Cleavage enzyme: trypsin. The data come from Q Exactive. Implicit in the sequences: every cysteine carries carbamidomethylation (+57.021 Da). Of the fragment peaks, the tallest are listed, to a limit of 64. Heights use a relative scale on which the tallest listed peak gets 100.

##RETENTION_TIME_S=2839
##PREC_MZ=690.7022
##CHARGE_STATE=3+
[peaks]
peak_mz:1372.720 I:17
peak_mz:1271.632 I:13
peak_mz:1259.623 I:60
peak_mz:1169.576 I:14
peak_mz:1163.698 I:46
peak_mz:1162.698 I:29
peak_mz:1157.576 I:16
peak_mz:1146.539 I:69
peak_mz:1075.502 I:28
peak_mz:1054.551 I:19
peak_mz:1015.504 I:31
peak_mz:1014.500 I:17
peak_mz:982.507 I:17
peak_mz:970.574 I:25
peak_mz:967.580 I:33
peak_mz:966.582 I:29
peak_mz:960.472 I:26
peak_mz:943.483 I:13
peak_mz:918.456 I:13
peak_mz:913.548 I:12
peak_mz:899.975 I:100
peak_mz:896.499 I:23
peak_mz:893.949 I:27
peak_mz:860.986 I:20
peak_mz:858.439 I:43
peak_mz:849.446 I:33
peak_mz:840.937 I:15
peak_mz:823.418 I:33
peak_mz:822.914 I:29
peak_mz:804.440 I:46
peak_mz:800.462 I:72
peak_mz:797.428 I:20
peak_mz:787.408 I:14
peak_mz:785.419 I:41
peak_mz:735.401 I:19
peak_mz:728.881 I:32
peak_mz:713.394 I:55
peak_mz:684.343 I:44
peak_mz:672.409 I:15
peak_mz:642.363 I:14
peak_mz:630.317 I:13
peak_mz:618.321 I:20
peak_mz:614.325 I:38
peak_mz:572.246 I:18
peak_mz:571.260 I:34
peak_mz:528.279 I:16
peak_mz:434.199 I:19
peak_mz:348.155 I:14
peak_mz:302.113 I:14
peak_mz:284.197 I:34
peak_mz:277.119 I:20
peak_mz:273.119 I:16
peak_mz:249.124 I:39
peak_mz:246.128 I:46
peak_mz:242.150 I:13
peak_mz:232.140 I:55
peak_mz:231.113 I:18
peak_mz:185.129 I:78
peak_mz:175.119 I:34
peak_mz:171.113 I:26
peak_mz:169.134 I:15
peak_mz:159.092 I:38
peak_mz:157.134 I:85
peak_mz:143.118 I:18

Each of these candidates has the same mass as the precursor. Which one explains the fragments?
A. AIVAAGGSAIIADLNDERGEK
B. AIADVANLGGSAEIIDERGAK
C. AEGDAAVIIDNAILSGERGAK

The answer is A. The counts of b and y ions that match are 12 for A, 3 for B and 0 for C.

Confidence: 0.99
Annotated peaks:
157.13  a2
185.13  b2
242.15  internal-VAA
273.12  internal-AGGS
284.20  b3
618.32  y5
630.32  y11^2+
822.91  y16^2+
823.42  y16^2+ isotope
858.44  y17^2+
893.95  y18^2+
943.48  y19^2+
960.47  y8
1075.50  y9
1146.54  y10
1259.62  y11
Likely interfering peptide: GRESAIVWDAGQLLHSDGR (3+), giving y1 175.12, y2 232.14, y4 434.20, y5 571.26, b6 614.33, y6 684.34, b7 713.39, y7 797.43, y9 982.51, b9 1014.50